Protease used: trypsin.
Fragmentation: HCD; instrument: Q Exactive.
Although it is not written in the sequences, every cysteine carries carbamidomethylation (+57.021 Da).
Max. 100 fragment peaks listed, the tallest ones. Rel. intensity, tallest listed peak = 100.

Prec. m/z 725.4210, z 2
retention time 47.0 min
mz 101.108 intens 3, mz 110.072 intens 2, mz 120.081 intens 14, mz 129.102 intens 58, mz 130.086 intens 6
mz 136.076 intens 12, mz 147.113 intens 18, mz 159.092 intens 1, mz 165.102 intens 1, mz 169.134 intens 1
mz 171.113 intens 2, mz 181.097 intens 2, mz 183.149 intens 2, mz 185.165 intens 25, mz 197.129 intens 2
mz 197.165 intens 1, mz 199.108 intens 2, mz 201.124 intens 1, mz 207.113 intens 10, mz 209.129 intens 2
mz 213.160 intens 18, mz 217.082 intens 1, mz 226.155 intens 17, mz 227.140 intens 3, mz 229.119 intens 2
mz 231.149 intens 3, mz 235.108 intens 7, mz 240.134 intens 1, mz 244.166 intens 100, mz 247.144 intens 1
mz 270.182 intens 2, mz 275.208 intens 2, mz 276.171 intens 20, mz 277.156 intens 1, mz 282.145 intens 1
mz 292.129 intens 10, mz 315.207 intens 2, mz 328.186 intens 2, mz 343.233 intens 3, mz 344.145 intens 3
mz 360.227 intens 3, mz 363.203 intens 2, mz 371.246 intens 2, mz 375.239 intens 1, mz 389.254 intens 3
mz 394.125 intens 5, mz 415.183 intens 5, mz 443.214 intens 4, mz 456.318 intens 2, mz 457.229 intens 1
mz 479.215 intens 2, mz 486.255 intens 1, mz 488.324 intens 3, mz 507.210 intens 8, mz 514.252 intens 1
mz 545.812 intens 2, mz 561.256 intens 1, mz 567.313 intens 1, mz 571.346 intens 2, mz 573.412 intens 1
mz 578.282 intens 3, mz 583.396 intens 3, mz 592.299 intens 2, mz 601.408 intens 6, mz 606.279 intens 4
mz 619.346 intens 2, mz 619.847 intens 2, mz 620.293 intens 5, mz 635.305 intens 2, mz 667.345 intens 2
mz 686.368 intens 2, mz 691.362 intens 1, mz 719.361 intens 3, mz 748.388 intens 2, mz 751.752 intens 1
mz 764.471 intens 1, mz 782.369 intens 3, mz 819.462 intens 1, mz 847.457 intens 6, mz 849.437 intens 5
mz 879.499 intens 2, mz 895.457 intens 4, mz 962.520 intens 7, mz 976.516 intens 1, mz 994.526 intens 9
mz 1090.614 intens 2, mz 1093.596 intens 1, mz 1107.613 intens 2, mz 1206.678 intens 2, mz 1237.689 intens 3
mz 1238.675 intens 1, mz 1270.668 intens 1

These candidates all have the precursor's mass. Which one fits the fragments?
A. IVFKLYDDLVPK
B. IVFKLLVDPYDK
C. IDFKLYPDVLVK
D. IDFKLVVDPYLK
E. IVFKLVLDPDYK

A, namely IVFKLYDDLVPK. Ion matches (b and y): 21 for A, 11 for B, 2 for C, 2 for D and 11 for E.

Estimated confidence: confident
Matched peaks: y1 at 147.113, y2 at 244.166, y3 at 343.233, y4 at 456.318, y5 at 571.346, y6 at 686.368, y7 at 849.437, y8 at 962.520, y9 at 1090.614, y9(2+) at 545.812, y10 at 1237.689, y10(2+) at 619.346, b2 at 213.160, b3 at 360.227, b4 at 488.324, b5 at 601.408, b6 at 764.471, b7 at 879.499, b8 at 994.526, b9 at 1107.613, b10 at 1206.678, y1-H2O at 129.102, y1-NH3 at 130.086, y2-H2O at 226.155, y2-NH3 at 227.140, b5-H2O at 583.396, b8-H2O at 976.516, a2 at 185.165, a5 at 573.412, int VP-CO at 169.134, int VP at 197.129, int DL-CO at 201.124, int DL at 229.119, int VF at 247.144, int FK at 276.171, int LY at 277.156, int DLV at 328.186, int DDL at 344.145, int VFK at 375.239, int FKL at 389.254, int YDD at 394.125, int DDLV at 443.214, int LYDD at 507.210, immonium K at 101.108, immonium F at 120.081, immonium Y at 136.076, y10(2+) isotope at 619.847